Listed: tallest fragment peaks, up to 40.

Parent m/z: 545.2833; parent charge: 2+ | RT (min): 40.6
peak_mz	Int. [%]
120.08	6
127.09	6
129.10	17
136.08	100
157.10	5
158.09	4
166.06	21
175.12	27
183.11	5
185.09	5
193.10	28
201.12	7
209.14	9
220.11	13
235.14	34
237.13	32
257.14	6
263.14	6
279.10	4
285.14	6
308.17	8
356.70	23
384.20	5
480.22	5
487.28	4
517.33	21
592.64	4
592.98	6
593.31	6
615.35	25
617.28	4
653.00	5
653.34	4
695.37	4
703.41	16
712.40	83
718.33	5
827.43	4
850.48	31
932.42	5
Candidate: VYDPPITER (highly likely)
Formula: C49H76N12O16; Calculated mass: 1088.5502 Da; Precursor mass error: +1.7 ppm; Explained intensity: 53%; Bond coverage: 4 of 8; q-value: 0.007; Neutral mass: 1088.552 Da
Explained peaks:
136.08 → imm Y
158.09 → y1-17
175.12 → y1
235.14 → a2
263.14 → b2
279.10 → internal YD
308.17 → y5^2+
356.70 → y6^2+
615.35 → y5
695.37 → y6-17
712.40 → y6
827.43 → y7

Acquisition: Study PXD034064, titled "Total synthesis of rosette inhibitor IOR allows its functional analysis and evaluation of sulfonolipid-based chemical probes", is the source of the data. Proteins were cut into peptides with trypsin.